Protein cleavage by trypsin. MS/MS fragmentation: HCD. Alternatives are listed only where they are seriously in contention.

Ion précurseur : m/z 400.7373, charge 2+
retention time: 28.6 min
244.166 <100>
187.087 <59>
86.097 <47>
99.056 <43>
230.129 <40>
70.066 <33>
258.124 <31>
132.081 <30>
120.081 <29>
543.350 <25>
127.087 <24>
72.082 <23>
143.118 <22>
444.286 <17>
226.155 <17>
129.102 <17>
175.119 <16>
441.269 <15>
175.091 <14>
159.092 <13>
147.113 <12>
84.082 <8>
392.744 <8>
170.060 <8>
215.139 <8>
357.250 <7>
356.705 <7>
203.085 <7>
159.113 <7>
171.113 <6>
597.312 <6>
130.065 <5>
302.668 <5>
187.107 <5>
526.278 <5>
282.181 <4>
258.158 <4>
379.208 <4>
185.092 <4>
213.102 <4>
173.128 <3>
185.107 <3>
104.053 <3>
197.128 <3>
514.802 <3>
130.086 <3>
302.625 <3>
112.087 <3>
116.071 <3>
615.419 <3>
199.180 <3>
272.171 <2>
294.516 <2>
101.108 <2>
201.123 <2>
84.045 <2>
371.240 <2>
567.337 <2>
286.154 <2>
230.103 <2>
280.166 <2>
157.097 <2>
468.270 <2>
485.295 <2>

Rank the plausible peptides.
AWVSLPK
How sure: 99%

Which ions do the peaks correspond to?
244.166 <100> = y2
187.087 <59> = ?
86.097 <47> = Imm-L/I
99.056 <43> = ?
230.129 <40> = a2
70.066 <33> = Imm-P
258.124 <31> = b2
132.081 <30> = ?
120.081 <29> = ?
543.350 <25> = y5
127.087 <24> = ?
72.082 <23> = Imm-V
143.118 <22> = ?
444.286 <17> = y4
226.155 <17> = y2-H2O
129.102 <17> = y1-H2O
175.119 <16> = ?
441.269 <15> = ?
175.091 <14> = ?
159.092 <13> = Imm-W
147.113 <12> = y1
84.082 <8> = Imm-K-NH3
392.744 <8> = ?
170.060 <8> = ?
215.139 <8> = ?
357.250 <7> = y3
356.705 <7> = y6-NH3^2
203.085 <7> = ?
159.113 <7> = int(VS-CO)
171.113 <6> = ?
597.312 <6> = ?
130.065 <5> = ?
302.668 <5> = ?
187.107 <5> = int(VS)
526.278 <5> = ?
282.181 <4> = ?
258.158 <4> = int(WV-CO)
379.208 <4> = ?
185.092 <4> = ?
213.102 <4> = ?
173.128 <3> = int(SL-CO)
185.107 <3> = ?
104.053 <3> = ?
197.128 <3> = ?
514.802 <3> = ?
130.086 <3> = y1-NH3
302.625 <3> = ?
112.087 <3> = ?
116.071 <3> = ?
615.419 <3> = ?
199.180 <3> = ?
272.171 <2> = ?
294.516 <2> = ?
101.108 <2> = Imm-K
201.123 <2> = int(SL)
84.045 <2> = ?
371.240 <2> = ?
567.337 <2> = ?
286.154 <2> = int(WV)
230.103 <2> = ?
280.166 <2> = ?
157.097 <2> = ?
468.270 <2> = ?
485.295 <2> = ?